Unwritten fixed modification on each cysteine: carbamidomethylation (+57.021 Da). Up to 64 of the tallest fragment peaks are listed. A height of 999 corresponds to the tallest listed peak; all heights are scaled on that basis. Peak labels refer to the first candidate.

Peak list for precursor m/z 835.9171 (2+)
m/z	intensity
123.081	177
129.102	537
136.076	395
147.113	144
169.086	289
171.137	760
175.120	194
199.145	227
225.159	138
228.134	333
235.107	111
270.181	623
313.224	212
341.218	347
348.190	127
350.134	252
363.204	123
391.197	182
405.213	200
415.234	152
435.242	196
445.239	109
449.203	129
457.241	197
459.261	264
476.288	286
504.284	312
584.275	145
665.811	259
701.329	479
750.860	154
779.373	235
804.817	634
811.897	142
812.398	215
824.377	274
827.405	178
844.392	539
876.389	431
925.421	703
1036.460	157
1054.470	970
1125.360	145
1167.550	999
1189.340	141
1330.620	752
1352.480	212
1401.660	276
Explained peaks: 147.113 is y1, 435.242 is y3, 824.377 is y6, 925.421 is y7, 1054.470 is y8, 1167.550 is y9, 584.275 is y9²⁺, 1330.620 is y10, 665.811 is y10²⁺, 1401.660 is y11, 701.329 is y11²⁺, 750.860 is y12²⁺, 779.373 is y13²⁺, 270.181 is b3, 341.218 is b4, 504.284 is b5, 129.102 is y1-H2O, 1036.460 is y8-H2O, 313.224 is a4, 476.288 is a5, 827.405 is parent-NH3²⁺, 228.134 is GVA internal, 235.107 is AY internal, 348.190 is AYL internal, 391.197 is GVAY internal, 136.076 is immonium Y
ID: IGVAYLETCTQCKK
Confidence in the match: very high
PTMs: only the fixed ones; Formula: C71H119N19O23S2; Monoisotopic mass: 1669.8168 Da; Bond coverage: 10 of 13; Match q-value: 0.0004; Neutral mass: 1669.820 Da

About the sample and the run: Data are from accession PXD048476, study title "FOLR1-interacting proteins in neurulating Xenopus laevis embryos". The biological source of the sample is Xenopus laevis. Enzyme: trypsin. Note that the instrument was Q Exactive.